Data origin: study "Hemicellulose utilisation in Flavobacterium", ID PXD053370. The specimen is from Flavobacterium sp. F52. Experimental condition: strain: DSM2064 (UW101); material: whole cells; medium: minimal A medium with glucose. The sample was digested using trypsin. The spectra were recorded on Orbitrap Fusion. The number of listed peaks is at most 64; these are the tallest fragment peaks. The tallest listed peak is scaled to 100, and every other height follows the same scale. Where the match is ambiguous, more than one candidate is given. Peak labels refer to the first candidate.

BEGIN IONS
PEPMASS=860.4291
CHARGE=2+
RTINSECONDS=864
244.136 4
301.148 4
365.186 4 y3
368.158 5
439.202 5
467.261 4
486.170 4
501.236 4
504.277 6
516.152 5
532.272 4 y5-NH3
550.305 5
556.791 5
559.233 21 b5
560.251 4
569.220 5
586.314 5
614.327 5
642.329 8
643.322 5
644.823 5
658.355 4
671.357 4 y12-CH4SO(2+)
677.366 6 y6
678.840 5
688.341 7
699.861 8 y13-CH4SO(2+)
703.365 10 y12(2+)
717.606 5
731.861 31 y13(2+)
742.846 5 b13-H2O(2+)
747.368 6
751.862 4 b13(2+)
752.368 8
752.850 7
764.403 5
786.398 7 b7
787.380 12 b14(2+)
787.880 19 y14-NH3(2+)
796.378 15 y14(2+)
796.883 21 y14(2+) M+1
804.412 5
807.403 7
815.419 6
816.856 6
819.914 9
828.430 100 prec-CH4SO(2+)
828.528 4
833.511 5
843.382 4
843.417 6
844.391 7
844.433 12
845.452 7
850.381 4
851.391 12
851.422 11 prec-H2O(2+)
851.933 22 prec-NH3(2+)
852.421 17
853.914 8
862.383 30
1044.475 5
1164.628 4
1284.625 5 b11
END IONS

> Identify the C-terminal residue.
Residue: lysine (K).

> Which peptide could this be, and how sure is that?
KEGEDKVQEQIAM(ox)AK
How sure: 99%
Close rivals: none close

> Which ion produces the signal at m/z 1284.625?
Peak m/z 1284.625 -> b11: the first 11 residues (KEGEDKVQEQI), charge 1+.

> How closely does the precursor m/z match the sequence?
Error -4.2 ppm vs. calculated m/z 860.4327.

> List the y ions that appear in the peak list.
y3, y6, y12, y13 and y14.

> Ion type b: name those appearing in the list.
b5, b7, b11, b13 and b14.